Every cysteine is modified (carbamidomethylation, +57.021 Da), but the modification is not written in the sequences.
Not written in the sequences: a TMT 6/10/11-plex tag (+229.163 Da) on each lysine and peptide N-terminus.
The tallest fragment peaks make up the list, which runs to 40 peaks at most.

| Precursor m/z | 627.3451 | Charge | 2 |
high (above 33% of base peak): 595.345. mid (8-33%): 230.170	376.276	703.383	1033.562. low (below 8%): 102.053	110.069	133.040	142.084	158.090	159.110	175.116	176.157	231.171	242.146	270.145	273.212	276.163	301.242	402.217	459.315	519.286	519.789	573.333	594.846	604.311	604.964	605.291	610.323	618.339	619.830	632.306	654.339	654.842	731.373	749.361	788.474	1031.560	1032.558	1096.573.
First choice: GDTEVM(+15.99)K
Confidence in the match: very likely
PTMs: oxidation on M6 | Molecular formula: C47[13C]8H94N10[15N]2O18S | Calculated monoisotopic mass: 1252.6739 Da | Error: +1.4 ppm | Share of listed intensity explained: 60% | Bonds covered: 4 of 6 | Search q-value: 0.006 | Neutral mass: 1252.676 Da
Identified fragments: precursor-CH4SO++ 595.345, intact tag 230.170, y1 376.276, a5 703.383, b2 402.217, b4 632.306, y2-CH4SO 459.315, b5 731.373, y5-CH4SO 788.474, a4 604.311, precursor-H2O++ 618.339

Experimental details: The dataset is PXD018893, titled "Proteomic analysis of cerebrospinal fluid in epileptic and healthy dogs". Sample organism: Canis lupus familiaris. CSF proteins (35 µg) reduced, alkylated, acetone-precipitated, trypsin-digested, TMT sixplex labelled with pooled internal standard; nanoLC on 50 cm PepMap C18, 120 min gradient, Q Exactive Plus positive mode DDA Top8 with HCD. Conditions of this sample: material: cerebrospinal fluid. The proteins were cleaved with trypsin. Spectra were acquired on Q Exactive Plus.